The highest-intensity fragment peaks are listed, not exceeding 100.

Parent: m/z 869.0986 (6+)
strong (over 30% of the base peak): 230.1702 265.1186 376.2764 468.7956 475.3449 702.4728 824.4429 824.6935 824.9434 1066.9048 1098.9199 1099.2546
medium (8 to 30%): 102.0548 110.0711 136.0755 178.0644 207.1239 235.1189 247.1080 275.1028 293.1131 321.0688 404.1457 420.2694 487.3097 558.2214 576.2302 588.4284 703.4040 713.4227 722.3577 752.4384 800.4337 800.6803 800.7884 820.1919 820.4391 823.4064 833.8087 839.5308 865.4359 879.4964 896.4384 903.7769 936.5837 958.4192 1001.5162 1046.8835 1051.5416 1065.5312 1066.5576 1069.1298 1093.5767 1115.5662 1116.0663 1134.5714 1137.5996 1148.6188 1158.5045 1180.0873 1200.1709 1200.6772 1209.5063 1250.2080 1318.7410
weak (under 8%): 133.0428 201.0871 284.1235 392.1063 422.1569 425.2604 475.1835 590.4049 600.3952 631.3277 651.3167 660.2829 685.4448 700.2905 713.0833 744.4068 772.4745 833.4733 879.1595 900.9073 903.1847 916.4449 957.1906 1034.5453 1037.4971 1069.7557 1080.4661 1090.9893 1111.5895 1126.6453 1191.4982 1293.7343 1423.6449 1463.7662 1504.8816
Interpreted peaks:
102.05: a1
110.07: imm H
133.04: imm C(cam)
136.08: imm Y
230.17: cleaved tag
265.12: a2
275.10: b2-H2O
293.11: b2
376.28: y1
392.11: int. C(cam)C(cam)A
404.15: b3-H2O
420.27: y5++
422.16: b3
468.80: y6++
475.18: b4-H2O
475.34: y2
576.23: b5-H2O
588.43: y3
600.40: int. LEK(tmt)
660.28: int. PPAC(cam)YA
685.44: y4-NH3
700.29: int. PAC(cam)YAH
702.47: y4
713.08: y14+++
713.42: y14+++ iso1
752.44: y11++
833.47: y17+++
833.81: y17+++ iso1
839.53: y5
879.16: y18+++
900.91: b13++
936.58: y6
957.19: y20+++
958.42: b14++
1066.56: y23+++
1069.13: y14++
1090.99: b17++
1098.92: y24+++
1099.25: y24+++ iso1
1126.65: y15++
1200.17: y16++
1200.68: y16++ iso1
1293.73: y9
Potential peptides:
#1 EYEATLEK(tmt)C(cam)C(cam)ATDDPPAC(cam)YAHVFDEFK(tmt)PLVEEPHNLVK(tmt) | near certain
Modifications: a TMT 6/10/11-plex tag on K8, carbamidomethylation on C9, carbamidomethylation on C10, carbamidomethylation on C18, a TMT 6/10/11-plex tag on K27 and a TMT 6/10/11-plex tag on K38
Calculated monoisotopic mass: 5208.5491 Da
Cleavages seen: 20 of 37
Organism: Felis catus
Order taken from the database: E1-Y2, A4-D13, P16-A17, Y19-A20, E25-K27, P28-L29, V30-E32

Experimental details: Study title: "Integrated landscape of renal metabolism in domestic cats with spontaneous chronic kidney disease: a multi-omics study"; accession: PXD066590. Sampled organism(s): Felis catus. Experimental condition: material: kidney medulla. Cleaved with trypsin. The mass spectrometer used for acquisition was Orbitrap Fusion Lumos.